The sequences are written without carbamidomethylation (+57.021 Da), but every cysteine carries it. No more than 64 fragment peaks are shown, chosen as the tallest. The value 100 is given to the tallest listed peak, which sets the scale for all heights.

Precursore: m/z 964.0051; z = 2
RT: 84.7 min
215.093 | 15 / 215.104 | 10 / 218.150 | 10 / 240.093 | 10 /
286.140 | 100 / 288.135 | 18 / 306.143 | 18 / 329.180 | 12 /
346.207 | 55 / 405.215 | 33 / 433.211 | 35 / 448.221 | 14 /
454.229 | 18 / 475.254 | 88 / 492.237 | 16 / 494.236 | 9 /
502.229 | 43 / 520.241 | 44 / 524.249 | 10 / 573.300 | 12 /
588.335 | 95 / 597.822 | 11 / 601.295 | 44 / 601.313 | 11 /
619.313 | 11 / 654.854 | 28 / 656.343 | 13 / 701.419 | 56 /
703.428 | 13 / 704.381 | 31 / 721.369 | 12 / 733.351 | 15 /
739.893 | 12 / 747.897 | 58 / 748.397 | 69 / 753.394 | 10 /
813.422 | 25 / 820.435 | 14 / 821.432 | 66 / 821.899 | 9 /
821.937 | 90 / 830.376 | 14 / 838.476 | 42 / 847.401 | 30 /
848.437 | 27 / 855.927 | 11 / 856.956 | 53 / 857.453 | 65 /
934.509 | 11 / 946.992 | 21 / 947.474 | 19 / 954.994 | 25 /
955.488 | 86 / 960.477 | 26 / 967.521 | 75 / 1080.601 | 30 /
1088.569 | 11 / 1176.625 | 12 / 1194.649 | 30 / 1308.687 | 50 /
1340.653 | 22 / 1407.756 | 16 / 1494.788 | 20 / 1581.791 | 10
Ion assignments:
y2 +AK: 218.15
y3 +Q: 346.21
y5 +VE[Methyl]: 588.34
y6 +I: 701.42
y7 +H: 838.48
y8 +E: 967.52
y9 +I: 1080.60
y10 +N: 1194.65
y10^2: 597.82
y11 +N: 1308.69
y11^2: 654.85
y12 +V: 1407.76
y12^2: 704.38
y13 +S: 1494.79
y13^2: 747.90
y14^2 +F: 821.43
y15^2 +A: 856.96
b2 +DV: 215.10
b3 +A: 286.14
b4 +F: 433.21
b5 +S: 520.24
b6 +V: 619.31
b7 +N: 733.35
b8 +N: 847.40
b9 +I: 960.48
b14: 1581.79
y3-NH3: 329.18
y8-H2O^2: 475.25
y10-H2O: 1176.63
y15-NH3^2: 848.44
b5-H2O: 502.23
b6-H2O: 601.30
b8-NH3: 830.38
a4: 405.22
precursor-H2O^2: 954.99
precursor-NH3^2: 955.49
int AFS-H2O: 288.14
int AFS: 306.14
int FSVN: 448.22
int NIEH: 494.24
y13^2 M+1: 748.40
y14^2 M+1: 821.94
y15^2 M+1: 857.45
Putative IDs:
  DVAFSVNNIEHIVE[Methyl]QAK (prob. 45%)
Measured neutral mass: 1925.996 Da

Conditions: The sample originates from Adineta vaga. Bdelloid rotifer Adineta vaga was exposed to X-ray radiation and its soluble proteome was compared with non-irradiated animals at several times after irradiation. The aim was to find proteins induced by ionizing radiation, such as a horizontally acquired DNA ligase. The sample: material: whole animal soluble protein extract. Cleaved with trypsin. These spectra were measured on timsTOF Pro.